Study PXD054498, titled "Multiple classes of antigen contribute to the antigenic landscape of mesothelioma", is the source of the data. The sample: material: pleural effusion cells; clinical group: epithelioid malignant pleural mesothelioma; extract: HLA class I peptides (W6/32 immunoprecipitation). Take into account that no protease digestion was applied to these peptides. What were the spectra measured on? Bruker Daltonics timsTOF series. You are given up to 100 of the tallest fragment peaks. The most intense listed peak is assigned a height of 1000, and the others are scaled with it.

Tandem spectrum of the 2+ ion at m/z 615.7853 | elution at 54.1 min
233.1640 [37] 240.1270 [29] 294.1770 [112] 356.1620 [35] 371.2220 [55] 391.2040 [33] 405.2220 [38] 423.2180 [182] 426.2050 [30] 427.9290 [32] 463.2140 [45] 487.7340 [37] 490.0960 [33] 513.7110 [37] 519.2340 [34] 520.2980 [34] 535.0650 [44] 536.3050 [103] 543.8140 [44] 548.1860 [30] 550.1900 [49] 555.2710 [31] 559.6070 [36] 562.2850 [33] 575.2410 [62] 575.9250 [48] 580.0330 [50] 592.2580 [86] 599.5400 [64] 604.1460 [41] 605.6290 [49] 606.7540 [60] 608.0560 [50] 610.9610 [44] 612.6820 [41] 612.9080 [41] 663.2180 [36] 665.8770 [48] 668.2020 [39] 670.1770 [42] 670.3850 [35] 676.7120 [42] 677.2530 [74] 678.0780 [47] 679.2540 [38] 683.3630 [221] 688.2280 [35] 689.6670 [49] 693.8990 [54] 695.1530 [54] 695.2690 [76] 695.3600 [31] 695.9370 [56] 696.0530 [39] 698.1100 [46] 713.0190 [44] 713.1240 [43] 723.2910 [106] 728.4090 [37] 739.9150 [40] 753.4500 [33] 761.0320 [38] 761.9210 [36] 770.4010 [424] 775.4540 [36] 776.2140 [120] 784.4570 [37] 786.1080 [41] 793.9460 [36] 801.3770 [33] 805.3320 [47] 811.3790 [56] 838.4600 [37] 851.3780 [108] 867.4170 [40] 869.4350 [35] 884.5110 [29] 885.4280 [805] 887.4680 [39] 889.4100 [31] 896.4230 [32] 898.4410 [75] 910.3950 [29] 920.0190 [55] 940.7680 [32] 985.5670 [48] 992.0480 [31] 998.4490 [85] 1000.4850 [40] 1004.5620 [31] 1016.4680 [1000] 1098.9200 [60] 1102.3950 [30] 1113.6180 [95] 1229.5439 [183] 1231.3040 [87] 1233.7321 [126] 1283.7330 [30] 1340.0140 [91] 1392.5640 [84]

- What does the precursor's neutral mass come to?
  From (m/z − 1.00728) × 2 we get 1229.556 Da.

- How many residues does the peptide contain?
  The peptide is 10 residues long.

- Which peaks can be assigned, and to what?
  294.1770 → y2
423.2180 → y3
536.3050 → y4
683.3630 → y5
770.4010 → y6
885.4280 → y7
1016.4680 → y8
548.1860 → b5
695.2690 → b6
867.4170 → y7-H2O
998.4490 → y8-H2O
677.2530 → b6-H2O
371.2220 → LEK internal
463.2140 → DSFL internal

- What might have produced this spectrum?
  DVMDSFLEKF
P(correct): 99%
Runners-up: -